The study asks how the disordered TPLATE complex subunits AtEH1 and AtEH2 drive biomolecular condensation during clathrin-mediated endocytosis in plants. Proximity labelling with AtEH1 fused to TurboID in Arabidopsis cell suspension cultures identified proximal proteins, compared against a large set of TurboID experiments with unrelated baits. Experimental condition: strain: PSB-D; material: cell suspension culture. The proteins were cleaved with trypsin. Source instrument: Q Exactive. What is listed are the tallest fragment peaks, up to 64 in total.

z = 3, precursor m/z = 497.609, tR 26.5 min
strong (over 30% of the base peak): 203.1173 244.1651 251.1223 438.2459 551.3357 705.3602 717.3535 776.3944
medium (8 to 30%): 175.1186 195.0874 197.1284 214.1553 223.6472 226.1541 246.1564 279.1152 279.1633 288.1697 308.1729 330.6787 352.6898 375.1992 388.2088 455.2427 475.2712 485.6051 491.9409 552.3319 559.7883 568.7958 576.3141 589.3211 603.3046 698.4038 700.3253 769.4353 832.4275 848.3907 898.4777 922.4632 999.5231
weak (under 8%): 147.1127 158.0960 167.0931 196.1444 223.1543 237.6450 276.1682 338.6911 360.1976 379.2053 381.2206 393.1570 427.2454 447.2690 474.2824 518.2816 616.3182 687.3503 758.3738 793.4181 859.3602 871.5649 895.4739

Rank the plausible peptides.
QIIHTEAFIGHPK, probability 99%

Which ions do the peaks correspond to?
ion	m/z
y1	147.1127
internal GH-CO	167.0931
internal GH	195.0874
a2	214.1553
y2-H2O	226.1541
b4-H2O 2+	237.6450
y2	244.1651
y5 2+	276.1682
b5-H2O 2+	288.1697
internal IGH	308.1729
b6-H2O 2+	352.6898
y3	381.2206
b7-H2O 2+	388.2088
y4	438.2459
internal FIGH	455.2427
b4-H2O	474.2824
b4-NH3	475.2712
b9-H2O 2+	518.2816
y10-H2O 2+	559.7883
y10 2+	568.7958
b5-NH3	576.3141
y6	698.4038
b6-NH3	705.3602
y7	769.4353
b7-NH3	776.3944
b7	793.4181
y8	898.4777
y9	999.5231
Probably mixed in: FMNIDEAR (2+), giving y1 175.1186, y2 246.1564, b2 279.1152, y3 375.1992, b3 393.1570, y6 717.3535, y7 848.3907